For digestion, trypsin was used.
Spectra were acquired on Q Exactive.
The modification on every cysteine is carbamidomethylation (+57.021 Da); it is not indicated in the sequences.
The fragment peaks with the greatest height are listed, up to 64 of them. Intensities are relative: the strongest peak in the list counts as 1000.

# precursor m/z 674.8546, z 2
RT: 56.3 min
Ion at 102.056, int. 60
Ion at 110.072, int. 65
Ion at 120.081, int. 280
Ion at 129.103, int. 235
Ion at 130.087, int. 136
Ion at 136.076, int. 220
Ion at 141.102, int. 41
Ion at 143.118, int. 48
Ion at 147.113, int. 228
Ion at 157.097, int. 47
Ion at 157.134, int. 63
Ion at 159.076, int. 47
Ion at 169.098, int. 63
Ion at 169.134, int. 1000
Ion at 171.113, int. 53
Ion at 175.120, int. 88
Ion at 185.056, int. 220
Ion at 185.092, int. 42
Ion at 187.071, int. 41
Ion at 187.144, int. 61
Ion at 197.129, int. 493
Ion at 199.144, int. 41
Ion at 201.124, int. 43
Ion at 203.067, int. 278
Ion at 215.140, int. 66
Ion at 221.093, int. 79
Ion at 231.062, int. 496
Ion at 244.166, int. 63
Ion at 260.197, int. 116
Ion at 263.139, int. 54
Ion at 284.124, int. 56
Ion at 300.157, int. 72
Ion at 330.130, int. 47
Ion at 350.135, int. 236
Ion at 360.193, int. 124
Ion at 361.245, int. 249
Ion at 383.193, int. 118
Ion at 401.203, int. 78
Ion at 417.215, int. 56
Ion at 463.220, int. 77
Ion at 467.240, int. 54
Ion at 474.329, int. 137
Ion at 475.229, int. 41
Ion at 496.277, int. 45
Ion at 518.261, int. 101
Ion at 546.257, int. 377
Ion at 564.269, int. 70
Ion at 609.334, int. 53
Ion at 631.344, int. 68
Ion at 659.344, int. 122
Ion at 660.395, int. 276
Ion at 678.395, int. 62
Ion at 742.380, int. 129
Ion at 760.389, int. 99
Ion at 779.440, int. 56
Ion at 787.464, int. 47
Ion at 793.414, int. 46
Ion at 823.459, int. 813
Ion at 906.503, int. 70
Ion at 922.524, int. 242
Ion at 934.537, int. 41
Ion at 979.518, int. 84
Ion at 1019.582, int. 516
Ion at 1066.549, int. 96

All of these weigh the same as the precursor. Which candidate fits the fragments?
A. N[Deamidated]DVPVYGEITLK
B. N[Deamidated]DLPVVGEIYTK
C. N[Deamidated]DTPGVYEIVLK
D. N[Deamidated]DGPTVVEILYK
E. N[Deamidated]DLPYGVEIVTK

Selected: A, N[Deamidated]DVPVYGEITLK. In terms of matched b and y ions, the counts are 10 for A, 2 for B, 3 for C, 2 for D and 2 for E.

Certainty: 98%
Peak labels:
102.056 → imm. E
129.103 → y(1)-18
130.087 → y(1)-17
136.076 → imm. Y
147.113 → y(1)
203.067 → a(2)
231.062 → b(2)
260.197 → y(2)
300.157 → GEI internal
330.130 → b(3)
350.135 → YGE internal
360.193 → PVY internal
361.245 → y(3)
401.203 → GEIT internal
417.215 → PVYG internal
463.220 → YGEI internal
474.329 → y(4)
546.257 → PVYGE internal
659.344 → PVYGEI internal
660.395 → y(6)
823.459 → y(7)
922.524 → y(8)
1019.582 → y(9)